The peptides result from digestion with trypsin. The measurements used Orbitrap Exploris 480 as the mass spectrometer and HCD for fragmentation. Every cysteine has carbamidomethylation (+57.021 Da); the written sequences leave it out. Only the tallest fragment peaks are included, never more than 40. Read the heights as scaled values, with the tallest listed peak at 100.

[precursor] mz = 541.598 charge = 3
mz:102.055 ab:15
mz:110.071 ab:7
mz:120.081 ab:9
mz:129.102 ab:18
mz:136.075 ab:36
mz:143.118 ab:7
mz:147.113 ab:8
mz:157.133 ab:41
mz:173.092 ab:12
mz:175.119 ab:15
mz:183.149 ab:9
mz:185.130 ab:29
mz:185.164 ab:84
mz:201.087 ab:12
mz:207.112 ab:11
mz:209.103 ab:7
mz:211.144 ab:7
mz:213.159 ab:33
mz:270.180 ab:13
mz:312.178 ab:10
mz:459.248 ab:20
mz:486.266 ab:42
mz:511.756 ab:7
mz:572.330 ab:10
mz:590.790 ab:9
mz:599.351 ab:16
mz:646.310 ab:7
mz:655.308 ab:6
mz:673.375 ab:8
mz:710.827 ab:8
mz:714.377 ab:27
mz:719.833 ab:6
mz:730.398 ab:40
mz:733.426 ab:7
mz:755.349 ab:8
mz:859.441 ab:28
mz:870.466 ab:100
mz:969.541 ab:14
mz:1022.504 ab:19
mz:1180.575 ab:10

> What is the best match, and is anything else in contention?
1. LAEEGTYEGTLFHR (confidence 99%)

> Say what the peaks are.
157.133  a2
730.398  y6
136.075  imm. Y
185.130  b2
859.441  y7
459.248  y3
1022.504  y8
175.119  y1
102.055  imm. E
201.087  int. AE
173.092  int. AE-CO
312.178  y2
572.330  y4
1180.575  y10
120.081  imm. F
590.790  y10^2
710.827  y12-H2O^2
673.375  y5
755.349  y13^2
110.071  imm. H
646.310  y11-H2O^2
511.756  y8^2
655.308  y11^2
719.833  y12^2
Probable second peptide in the scan: IVGVDLPQNK/2 at m/z 541.81, with y1 147.113, b2 213.159, b3 270.180, y4 486.266, y5 599.351, y6 714.377, y8 870.466, y9 969.541